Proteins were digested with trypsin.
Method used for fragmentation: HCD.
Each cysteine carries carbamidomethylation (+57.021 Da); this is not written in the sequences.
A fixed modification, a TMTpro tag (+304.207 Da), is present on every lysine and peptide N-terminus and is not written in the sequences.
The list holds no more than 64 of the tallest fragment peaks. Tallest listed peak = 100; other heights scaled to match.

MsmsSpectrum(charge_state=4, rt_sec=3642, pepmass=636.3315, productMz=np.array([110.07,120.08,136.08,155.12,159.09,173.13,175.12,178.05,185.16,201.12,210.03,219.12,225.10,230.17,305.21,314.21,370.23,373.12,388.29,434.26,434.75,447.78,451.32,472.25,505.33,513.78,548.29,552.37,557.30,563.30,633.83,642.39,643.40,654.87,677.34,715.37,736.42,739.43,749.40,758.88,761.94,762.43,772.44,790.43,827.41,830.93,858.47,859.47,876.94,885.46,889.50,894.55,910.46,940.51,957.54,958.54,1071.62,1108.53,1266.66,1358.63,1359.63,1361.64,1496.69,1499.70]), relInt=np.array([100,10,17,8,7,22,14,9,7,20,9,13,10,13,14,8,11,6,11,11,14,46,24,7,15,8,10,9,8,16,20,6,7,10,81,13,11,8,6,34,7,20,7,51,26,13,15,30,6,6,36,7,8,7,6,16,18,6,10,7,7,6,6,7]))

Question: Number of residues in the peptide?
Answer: Number of residues: 15.

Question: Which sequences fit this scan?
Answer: EENIVHSYPCDWRTK - 0.99

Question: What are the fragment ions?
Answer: 451.32 is y1; 552.37 is y2; 894.55 is y4; 447.78 is y4 2+; 1266.66 is y7; 633.83 is y7 2+; 715.37 is y8 2+; 758.88 is y9 2+; 827.41 is y10 2+; 876.94 is y11 2+; 434.26 is b1; 563.30 is b2; 677.34 is b3; 790.43 is b4; 889.50 is b5; 513.78 is b6 2+; 557.30 is b7 2+; 548.29 is b7-H2O 2+; 762.43 is a4; 225.10 is internal-HS; 373.12 is internal-PCD; 110.07 is immonium H; 136.08 is immonium Y; 159.09 is immonium W; 305.21 is intact tag

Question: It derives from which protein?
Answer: Isoleucine--tRNA ligase, mitochondrial (Iars2, Q8BIJ6, Mus musculus), residues 456 to 470.

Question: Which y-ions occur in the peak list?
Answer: y1, y2, y4, y7, y8, y9, y10 and y11.

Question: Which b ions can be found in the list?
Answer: b1, b2, b3, b4, b5, b6 and b7.

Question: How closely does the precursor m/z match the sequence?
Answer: The computed m/z is 636.3306; the error is therefore +1.5 ppm.